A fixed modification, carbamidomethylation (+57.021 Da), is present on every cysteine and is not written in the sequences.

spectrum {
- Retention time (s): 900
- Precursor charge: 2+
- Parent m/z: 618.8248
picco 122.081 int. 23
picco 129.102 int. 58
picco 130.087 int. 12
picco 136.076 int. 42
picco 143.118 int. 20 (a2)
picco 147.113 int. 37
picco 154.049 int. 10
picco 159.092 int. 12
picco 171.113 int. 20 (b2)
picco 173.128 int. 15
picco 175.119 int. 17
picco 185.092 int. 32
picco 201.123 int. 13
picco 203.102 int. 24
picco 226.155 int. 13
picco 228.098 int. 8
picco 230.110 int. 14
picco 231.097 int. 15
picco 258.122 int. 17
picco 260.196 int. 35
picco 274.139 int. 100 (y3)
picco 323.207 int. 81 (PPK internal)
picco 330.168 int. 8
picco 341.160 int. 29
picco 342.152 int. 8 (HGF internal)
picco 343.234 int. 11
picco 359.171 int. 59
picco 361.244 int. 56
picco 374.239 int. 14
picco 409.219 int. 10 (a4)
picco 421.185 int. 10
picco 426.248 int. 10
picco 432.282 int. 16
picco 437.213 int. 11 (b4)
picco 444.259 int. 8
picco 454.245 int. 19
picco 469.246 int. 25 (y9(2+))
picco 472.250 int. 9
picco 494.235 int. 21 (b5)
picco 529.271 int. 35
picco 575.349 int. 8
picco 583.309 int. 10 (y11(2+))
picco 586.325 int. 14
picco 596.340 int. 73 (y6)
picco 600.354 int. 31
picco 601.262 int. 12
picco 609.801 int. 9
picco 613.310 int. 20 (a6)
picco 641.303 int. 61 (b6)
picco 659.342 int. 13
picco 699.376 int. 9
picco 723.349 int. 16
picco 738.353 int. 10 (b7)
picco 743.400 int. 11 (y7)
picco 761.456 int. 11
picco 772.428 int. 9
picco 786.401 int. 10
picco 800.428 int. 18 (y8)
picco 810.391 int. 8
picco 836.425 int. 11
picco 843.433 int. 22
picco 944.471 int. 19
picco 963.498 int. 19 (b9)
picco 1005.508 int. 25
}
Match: AVEHGFPPKPSA
Estimated confidence: 99%
Alternative assignments: none close
Modified residues: none; Formula: C57H85N15O16; Precursor error: +4.2 ppm; Share of listed intensity explained: 36%; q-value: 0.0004; Species: Stylophora pistillata; Precursor neutral mass: 1235.635 Da

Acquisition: enzyme=trypsin. Fragmented using HCD.